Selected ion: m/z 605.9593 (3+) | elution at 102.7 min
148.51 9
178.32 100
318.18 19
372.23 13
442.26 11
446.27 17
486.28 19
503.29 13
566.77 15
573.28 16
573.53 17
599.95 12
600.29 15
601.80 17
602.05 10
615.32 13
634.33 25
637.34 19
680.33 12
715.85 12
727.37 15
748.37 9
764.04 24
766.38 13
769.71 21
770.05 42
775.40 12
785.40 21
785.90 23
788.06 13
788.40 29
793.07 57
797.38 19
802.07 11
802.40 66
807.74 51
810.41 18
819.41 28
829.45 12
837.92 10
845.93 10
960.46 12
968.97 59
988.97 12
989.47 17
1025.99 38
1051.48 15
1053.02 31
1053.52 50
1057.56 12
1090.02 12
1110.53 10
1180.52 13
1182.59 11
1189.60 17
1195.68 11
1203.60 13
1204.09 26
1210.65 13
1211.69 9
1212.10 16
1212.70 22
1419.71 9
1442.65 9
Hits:
1. DMTNPAEKFEYVFPK | probable
Molecular formula: C84H122N18O25S
Matched intensity: 11%
Cleavages seen: 5 of 14
Residues whose order the peaks leave open: D1-M2, T3-E7, K8-F9, Y11-V12, F13-K15
Peaks accounted for: precursor-H2O+++ (599.95); precursor-H2O+++ isotope (600.29); z5 (637.34); z6 (766.38); y13++ (785.40); y13++ isotope (785.90); c9 (1051.48); y8 (1057.56); c10 (1180.52); c12 (1442.65)

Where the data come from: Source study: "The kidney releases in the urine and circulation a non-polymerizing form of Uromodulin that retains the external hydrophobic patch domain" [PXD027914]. Sample conditions: organism: Homo sapiens; method: Orbitrap Fusion Lumos, trypsin digest, EThcD. The proteins underwent trypsin digestion. The data were collected using EThcD fragmentation.